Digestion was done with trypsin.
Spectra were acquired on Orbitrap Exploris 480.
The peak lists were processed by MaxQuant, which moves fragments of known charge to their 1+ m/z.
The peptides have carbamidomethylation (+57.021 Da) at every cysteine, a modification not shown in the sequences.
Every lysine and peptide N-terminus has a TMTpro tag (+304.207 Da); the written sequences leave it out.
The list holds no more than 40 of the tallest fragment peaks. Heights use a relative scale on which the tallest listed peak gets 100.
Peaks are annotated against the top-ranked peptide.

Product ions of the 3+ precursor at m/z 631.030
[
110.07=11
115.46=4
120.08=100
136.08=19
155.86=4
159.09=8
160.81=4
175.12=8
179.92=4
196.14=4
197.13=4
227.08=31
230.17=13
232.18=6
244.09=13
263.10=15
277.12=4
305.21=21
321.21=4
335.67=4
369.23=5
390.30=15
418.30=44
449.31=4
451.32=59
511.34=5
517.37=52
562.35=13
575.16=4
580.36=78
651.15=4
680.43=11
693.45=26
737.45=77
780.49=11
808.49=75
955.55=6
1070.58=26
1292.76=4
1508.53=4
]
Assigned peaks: y1 = 451.32 | y2 = 580.36 | y3 = 693.45 | b1 = 418.30 | b2 = 517.37 | b3 = 680.43 | b4 = 737.45 | b5 = 808.49 | b6 = 955.55 | b7 = 1070.58 | y2-H2O = 562.35 | a1 = 390.30 | a5 = 780.49 | internal DQ = 244.09 | internal FD = 263.10 | immonium F = 120.08 | immonium Y = 136.08 | intact tag = 305.21
Top candidate: IVYGAFDQIEK
Confidence: confident
Not ruled out: none
PTMs: only the fixed ones; Theoretical neutral mass: 1890.0748 Da; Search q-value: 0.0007; Precursor neutral mass: 1890.068 Da; Stretches of unproven order: none